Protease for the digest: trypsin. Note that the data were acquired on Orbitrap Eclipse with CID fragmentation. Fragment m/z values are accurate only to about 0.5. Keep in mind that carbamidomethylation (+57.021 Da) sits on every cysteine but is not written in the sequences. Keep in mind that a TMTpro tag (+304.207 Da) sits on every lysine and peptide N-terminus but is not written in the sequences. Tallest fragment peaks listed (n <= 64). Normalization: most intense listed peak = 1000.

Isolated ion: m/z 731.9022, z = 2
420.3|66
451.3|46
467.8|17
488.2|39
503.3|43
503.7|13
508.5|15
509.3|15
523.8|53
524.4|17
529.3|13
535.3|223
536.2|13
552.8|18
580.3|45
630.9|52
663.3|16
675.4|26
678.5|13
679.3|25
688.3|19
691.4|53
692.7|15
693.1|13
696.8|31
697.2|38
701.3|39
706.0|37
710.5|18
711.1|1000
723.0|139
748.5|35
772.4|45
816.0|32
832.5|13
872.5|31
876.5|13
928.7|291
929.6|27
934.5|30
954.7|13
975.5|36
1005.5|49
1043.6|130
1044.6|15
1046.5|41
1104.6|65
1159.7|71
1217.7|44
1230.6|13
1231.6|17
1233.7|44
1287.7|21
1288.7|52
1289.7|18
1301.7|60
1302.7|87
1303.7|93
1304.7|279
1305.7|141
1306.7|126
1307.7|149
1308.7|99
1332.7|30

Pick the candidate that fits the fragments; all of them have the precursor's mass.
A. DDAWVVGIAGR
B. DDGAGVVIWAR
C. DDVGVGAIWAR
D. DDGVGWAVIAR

D, that is, DDGVGWAVIAR. b and y ions that find a matching peak: 6 for A, 7 for B, 8 for C and 13 for D.

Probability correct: 99%
Marked peaks: 420.3: b_1, 535.3: b_2, 536.2: b_2 isotope, 691.4: b_4, 723.0: precursor-H2O 2+, 748.5: b_5, 772.4: y_7, 928.7: y_9, 929.6: y_9 isotope, 934.5: b_6, 1005.5: b_7, 1043.6: y_10, 1044.6: y_10 isotope, 1104.6: b_8, 1217.7: b_9, 1288.7: b_10, 1289.7: b_10 isotope